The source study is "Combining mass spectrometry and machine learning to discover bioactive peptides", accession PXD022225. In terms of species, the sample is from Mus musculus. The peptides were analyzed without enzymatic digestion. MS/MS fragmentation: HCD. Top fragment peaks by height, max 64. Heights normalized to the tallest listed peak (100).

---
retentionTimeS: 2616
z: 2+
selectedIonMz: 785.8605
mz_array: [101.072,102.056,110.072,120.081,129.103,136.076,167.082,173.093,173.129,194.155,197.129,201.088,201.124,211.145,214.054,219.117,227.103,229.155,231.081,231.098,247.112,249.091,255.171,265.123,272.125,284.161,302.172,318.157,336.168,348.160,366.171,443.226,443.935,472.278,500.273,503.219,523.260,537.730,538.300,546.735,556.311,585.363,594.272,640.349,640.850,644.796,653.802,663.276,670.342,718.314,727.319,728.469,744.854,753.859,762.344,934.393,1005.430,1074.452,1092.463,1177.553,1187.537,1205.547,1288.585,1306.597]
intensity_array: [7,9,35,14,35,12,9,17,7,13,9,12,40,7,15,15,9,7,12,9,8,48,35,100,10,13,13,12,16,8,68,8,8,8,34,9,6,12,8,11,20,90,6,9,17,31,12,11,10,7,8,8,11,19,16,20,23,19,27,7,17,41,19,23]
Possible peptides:
1. PTHPDDVGDASLTM[Oxidation]V, 0.99
PTMs: oxidation on M14
Chemical formula: C65H103N17O26S
Explained intensity: 59%
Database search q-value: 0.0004
Protein match: Versican core protein (Vcan, Q62059)
Location: 104-118
Taxon: Mus musculus
Stretches of unproven order: P1-H3, P4-D6, G8-D9
Assigned peaks: Imm-H (110.072), y2-CH4SO (201.124), internal TM[Oxidation]-H2O (231.081), y2-H2O (247.112), internal TM[Oxidation] (249.091), y2 (265.123), internal DVG (272.125), y3-CH4SO (302.172), b3-H2O (318.157), b3 (336.168), y3-H2O (348.160), y3 (366.171), b10(2+) (503.219), b11-H2O(2+) (537.730), b11(2+) (546.735), b12-H2O(2+) (594.272), b13-H2O(2+) (644.796), b13(2+) (653.802), b6 (663.276), b14-H2O(2+) (718.314), b14(2+) (727.319), precursor-CH4SO(2+) (753.859), b7 (762.344), b9 (934.393), b10 (1005.430), b11-H2O (1074.452), b11 (1092.463), a12 (1177.553), b12-H2O (1187.537), b12 (1205.547), b13-H2O (1288.585), b13 (1306.597)